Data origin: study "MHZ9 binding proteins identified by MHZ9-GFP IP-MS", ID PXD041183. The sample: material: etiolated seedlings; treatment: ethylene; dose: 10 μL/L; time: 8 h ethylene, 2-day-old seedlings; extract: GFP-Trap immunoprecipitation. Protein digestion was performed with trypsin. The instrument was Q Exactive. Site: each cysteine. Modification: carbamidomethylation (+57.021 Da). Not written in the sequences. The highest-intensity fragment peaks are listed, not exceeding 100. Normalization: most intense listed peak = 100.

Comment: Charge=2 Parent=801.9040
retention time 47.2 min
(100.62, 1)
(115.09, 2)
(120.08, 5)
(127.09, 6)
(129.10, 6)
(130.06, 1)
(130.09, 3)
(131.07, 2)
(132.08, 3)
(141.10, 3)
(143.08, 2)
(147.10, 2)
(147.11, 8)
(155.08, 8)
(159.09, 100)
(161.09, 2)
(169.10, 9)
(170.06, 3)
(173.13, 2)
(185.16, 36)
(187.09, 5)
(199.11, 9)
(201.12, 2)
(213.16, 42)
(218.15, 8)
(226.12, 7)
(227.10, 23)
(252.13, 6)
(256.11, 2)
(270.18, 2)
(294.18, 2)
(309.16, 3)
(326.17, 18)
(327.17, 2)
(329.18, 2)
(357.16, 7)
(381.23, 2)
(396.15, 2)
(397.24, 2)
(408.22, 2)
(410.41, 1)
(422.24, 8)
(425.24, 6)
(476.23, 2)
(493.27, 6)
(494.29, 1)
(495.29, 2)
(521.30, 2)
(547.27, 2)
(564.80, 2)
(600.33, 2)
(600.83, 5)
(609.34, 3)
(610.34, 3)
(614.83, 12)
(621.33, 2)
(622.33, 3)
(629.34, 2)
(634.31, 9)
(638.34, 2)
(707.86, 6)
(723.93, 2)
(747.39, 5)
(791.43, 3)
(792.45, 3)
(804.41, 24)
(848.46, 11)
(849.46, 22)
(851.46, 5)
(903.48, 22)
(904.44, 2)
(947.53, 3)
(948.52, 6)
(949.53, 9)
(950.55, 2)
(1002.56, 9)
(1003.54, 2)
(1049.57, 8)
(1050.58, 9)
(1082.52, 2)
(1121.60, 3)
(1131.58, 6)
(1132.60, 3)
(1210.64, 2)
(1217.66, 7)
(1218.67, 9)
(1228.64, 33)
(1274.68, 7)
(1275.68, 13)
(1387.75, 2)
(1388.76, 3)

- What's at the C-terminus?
  It is lysine (K).

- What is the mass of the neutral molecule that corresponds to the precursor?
  With 1.00728 as the proton mass, (m/z − 1.00728) × 2 = 1601.793 Da.

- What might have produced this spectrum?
  TSWPEVVGLSAEEAK - almost certain

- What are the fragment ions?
  129.10	y1-H2O
130.09	y1-NH3
147.11	y1
159.09	Imm-W
161.09	a2
201.12	y2-NH3
218.15	y2
270.18	internal VGL
326.17	internal PEV
329.18	y3-H2O
357.16	b3-H2O
425.24	internal PEVV
476.23	y4
547.27	y5
614.83	y12++
634.31	y6
707.86	y13++
747.39	y7
804.41	y8
903.48	y9
1002.56	y10
1131.58	y11
1210.64	y12-H2O
1228.64	y12

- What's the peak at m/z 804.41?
  The peak at m/z 804.41 is the ion y8, which here means the last 8 residues (GLSAEEAK), charge 1+.

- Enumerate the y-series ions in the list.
  y1, y2, y4, y5, y6, y7, y8, y9, y10, y11, y12 and y13.

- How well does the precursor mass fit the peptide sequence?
  theoretical_mz=801.9041; error=-0.2 ppm.

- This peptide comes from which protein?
  Os12g0548450 protein (Os12g0548450, A0A8J8YMT6), residues 19 to 33.